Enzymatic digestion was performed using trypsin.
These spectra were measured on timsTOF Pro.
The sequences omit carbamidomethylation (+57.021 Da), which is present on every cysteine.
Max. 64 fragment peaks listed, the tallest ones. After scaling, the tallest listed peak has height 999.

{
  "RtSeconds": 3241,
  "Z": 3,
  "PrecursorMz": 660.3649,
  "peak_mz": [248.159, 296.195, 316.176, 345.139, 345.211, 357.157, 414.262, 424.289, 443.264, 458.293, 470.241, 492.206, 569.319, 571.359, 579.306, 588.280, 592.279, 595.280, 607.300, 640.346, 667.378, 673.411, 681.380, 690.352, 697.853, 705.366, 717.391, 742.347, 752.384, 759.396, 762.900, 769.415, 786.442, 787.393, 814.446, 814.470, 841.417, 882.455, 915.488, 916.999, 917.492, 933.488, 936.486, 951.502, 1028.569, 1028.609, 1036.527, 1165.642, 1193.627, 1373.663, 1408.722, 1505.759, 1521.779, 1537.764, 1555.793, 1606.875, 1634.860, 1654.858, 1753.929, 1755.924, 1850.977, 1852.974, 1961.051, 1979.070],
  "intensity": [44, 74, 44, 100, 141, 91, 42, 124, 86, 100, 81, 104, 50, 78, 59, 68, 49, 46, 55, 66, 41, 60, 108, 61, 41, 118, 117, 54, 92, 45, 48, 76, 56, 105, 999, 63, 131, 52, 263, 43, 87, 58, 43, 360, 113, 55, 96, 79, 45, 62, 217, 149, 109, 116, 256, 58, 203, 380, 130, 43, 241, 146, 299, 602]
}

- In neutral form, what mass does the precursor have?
  The m/z less the proton mass (1.00728), all multiplied by 3, is 1978.073 Da.

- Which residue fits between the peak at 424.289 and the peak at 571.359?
  The peaks are 147.070 apart, matching phenylalanine (F) with residue mass 147.068.

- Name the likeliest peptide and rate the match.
  1. KPVVFTNEIHPVCLPTK (confidence 99%)

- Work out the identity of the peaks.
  [(248.16, "y2"), (296.20, "internal-PVV"), (345.14, "internal-TNE"), (345.21, "y3"), (357.16, "internal-PVC"), (424.29, "b4"), (443.26, "internal-PVVF"), (458.29, "y4"), (470.24, "internal-PVCL"), (492.21, "internal-FTNE"), (571.36, "b5"), (681.38, "b12++"), (717.39, "y6"), (752.38, "b13-H2O++"), (769.42, "b7-NH3"), (786.44, "b7"), (814.45, "y7"), (915.49, "b8"), (917.00, "b16++"), (933.49, "y8-H2O"), (951.50, "y8"), (1028.57, "b9"), (1165.64, "b10"), (1193.63, "y10"), (1408.72, "y12"), (1521.78, "b13"), (1537.76, "y13-H2O"), (1555.79, "y13"), (1606.88, "a14"), (1634.86, "b14"), (1654.86, "y14"), (1753.93, "y15"), (1850.98, "y16"), (1979.07, "prec")]

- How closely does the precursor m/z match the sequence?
  Theoretical m/z = 660.3643, thus error = +0.9 ppm.

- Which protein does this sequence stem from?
  Prothrombin (f2, A0A6P6PRM9, Carassius auratus), residues 467 to 483.

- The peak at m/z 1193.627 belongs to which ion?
  At m/z 1193.627: y10, corresponding to the last 10 residues (EIHPVCLPTK), charge 1+.

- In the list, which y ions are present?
  y2, y3, y4, y6, y7, y8, y10, y12, y13, y14, y15 and y16.